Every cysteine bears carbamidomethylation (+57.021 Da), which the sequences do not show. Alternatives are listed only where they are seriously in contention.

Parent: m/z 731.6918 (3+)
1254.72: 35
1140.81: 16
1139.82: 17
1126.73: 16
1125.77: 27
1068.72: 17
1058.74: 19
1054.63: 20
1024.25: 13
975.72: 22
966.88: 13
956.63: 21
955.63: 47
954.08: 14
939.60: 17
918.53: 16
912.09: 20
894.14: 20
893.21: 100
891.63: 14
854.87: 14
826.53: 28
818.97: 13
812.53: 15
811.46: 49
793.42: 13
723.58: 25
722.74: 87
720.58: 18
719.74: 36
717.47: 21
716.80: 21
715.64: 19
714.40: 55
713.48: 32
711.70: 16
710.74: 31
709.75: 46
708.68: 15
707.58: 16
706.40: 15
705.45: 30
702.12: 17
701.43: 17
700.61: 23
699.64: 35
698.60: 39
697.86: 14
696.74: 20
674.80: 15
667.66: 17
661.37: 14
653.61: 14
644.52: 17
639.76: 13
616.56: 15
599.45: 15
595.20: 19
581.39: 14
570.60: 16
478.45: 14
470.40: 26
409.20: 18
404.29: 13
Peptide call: RAGINSVQELADKSEADMMK (secure, 99%)
Precursor error: -1.4 ppm
Bonds covered: 10 of 19
Taxon: Staphylococcus aureus
Observed mass: 2192.054 Da
What each peak is: 409.20: y3+ | 811.46: y7+ | 939.60: y8+ | 470.40: y8++ | 1054.63: y9+ | 599.45: b6+ | 698.60: b7+ | 826.53: b8+ | 955.63: b9+ | 478.45: b9++ | 1068.72: b10+ | 1139.82: b11+ | 570.60: b11++ | 1254.72: b12+ | 893.21: b17++ | 1024.25: b19++ | 793.42: y7-H2O+ | 581.39: b6-H2O+ | 812.53: y7+ M+1 | 956.63: b9+ M+1

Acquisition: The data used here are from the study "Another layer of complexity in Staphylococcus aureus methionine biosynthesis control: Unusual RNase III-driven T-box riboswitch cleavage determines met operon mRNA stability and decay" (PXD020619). Organism of origin: Staphylococcus aureus subsp. aureus str. Newman. Sample details: strain: Newman; material: cells; medium: chemically defined medium without methionine; treatment: methionine addition after methionine deprivation; dose: 10 mM methionine; time: 60 min after methionine addition; method: Orbitrap Elite, label-free. The protein sample was treated with trypsin for digestion. These are CID spectra. Fragment tolerance: 0.5 m/z.